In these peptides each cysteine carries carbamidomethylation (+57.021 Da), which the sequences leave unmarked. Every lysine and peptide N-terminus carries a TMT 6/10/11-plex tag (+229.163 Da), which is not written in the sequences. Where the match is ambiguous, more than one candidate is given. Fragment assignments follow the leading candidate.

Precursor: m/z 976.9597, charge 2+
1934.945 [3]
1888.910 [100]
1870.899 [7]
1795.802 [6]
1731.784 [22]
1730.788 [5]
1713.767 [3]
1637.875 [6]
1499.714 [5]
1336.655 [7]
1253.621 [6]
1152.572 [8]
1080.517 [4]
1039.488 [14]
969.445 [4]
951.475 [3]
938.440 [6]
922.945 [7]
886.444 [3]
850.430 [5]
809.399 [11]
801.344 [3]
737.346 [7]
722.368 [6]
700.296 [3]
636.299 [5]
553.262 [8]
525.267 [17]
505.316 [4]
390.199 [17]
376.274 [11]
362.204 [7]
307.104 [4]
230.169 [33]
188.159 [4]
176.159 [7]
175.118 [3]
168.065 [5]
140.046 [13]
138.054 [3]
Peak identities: y1 +K 376.274, y2 +E 505.316, y4 +GC 722.368, y5 +S 809.399, y6 +E 938.440, y7 +T 1039.488, y8 +I 1152.572, y9 +T 1253.621, b1 +C 390.199, b2 +Y 553.262, b3 +M(ox) 700.296, b4 +T 801.344, y10-CH4SO 1336.655, y11-CH4SO 1499.714, b3-CH4SO 636.299, b4-CH4SO 737.346, b5-CH4SO 850.430, b6-CH4SO 951.475, b7-CH4SO 1080.517, a1 362.204, a2 525.267, whole tag 230.169
Assignment: CYM(ox)TITESGCEK [0.99]
Modifications: oxidation on M3; Molecular formula: C75[13C]8H135N17[15N]2O28S3; Calculated mass: 1951.9095 Da; Precursor mass error: -2.4 ppm; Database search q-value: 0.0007

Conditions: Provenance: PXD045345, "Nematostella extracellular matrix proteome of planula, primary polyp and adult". This one is from Nematostella vectensis. Sample conditions: material: decellularized mesoglea (extracellular matrix). The peptides result from digestion with trypsin. Tandem mass spectra were obtained on Q Exactive.